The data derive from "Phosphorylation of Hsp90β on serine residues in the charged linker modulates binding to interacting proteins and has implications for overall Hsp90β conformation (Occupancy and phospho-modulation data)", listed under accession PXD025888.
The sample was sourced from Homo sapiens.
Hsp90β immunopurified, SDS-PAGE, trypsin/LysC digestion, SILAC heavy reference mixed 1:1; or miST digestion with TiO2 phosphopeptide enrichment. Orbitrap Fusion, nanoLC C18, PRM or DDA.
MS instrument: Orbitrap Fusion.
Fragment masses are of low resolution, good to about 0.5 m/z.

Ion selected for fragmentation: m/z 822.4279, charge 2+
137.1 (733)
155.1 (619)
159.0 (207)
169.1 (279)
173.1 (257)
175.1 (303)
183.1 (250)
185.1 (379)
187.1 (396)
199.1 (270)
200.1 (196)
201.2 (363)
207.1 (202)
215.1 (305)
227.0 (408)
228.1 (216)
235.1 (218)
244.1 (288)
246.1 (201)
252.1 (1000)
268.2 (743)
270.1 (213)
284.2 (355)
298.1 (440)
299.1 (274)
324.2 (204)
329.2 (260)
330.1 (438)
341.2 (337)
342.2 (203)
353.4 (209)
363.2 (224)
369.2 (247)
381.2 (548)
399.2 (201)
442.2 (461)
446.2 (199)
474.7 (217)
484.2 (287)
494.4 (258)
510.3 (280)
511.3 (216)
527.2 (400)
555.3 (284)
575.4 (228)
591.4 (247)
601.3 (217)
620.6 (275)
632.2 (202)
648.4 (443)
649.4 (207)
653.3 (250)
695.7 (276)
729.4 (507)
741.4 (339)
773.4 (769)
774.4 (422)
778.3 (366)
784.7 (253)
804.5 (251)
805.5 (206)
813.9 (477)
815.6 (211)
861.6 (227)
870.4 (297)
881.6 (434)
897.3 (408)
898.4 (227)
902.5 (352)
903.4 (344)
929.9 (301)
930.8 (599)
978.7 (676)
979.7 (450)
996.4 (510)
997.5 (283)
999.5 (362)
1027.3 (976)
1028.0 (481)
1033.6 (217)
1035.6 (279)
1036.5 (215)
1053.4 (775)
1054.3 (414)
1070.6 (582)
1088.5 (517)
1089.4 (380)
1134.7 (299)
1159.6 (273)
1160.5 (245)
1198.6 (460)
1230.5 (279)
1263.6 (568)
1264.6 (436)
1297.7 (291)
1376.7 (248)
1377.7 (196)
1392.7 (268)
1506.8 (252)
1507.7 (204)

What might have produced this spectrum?
HNEETGDNVGPLIIK[Label:13C(6)15N(2)] - 0.99

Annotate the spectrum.
y1-18: 137.1
y1: 155.1
b2-17: 235.1
b2: 252.1
y2: 268.2
b3-18 or y3-18: 363.2
b3: 381.2
y4: 494.4
b4: 510.3
b10^2+: 527.2
y5: 591.4
b12^2+ or y12^2+: 632.2
y6: 648.4
y6 13C: 649.4
y8: 861.6
b8: 897.3
b8 13C: 898.4
b9: 996.4
b9 13C: 997.5
y10: 1033.6
b10: 1053.4
b10 13C: 1054.3
y11: 1134.7
b12 or y12: 1263.6
b13: 1376.7
b13 13C: 1377.7
y13: 1392.7
y14: 1506.8
y14 13C: 1507.7